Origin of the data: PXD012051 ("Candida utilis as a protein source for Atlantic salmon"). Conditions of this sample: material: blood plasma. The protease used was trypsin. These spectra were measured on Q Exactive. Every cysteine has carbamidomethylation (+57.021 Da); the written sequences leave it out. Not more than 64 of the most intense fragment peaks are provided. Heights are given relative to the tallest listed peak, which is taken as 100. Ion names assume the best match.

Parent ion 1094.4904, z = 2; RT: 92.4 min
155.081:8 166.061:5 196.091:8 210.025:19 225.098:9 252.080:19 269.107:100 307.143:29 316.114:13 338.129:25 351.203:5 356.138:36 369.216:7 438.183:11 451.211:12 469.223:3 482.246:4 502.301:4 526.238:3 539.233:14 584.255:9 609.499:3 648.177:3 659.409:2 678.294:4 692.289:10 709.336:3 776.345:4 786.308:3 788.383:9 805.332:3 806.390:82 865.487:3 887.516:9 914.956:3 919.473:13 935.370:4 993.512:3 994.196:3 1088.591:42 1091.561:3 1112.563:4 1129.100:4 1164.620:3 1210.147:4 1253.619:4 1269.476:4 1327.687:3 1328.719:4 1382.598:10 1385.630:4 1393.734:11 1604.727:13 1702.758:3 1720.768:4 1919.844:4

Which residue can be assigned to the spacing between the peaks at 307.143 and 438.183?
Here the gap is 131.040, a match for methionine (M) with its residue mass of 131.040.

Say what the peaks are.
b2: 269.107
y7: 806.390
b3: 356.138
y2: 307.143
b3-H2O: 338.129
y4: 539.233
y8: 919.473
y14: 1604.727
b4-H2O: 451.211
y3: 438.183
b12: 1382.598
internal-HS: 225.098
y7-H2O: 788.383
b5: 584.255
internal-PG: 155.081
internal-PGLT: 369.216
b8: 935.370
y6: 709.336
b4: 469.223

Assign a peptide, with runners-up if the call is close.
#1 MHSIN[Deamidated]GYMYGNLPGLTMCK (confidence 0.98)

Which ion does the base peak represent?
m/z 269.107, ion b2, the first 2 residues (MH), charge 1+.

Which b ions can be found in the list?
b2, b3, b4, b5, b8 and b12.